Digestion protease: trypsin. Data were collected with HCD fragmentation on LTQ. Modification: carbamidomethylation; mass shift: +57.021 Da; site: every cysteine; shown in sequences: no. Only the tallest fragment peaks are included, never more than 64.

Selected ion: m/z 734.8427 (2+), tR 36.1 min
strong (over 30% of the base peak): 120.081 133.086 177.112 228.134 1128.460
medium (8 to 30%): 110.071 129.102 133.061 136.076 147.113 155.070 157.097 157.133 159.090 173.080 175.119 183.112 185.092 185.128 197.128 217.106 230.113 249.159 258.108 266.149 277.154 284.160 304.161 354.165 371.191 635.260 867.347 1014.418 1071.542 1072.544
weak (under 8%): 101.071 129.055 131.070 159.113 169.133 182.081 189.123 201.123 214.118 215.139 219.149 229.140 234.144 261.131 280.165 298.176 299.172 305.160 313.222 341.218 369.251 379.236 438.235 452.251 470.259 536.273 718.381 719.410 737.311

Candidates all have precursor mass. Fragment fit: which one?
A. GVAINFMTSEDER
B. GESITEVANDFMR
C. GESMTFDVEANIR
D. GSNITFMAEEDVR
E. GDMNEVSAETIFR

(A)

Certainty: very high
Fragment assignments: immonium F = 120.081; a2 = 129.102; b2 = 157.097; y1 = 175.119; b3 = 228.134; int. AIN = 299.172; y2 = 304.161; a4 = 313.222; b4 = 341.218; b5-NH3 = 438.235; y5 = 635.260; y7 = 867.347; y8 = 1014.418; y9 = 1128.460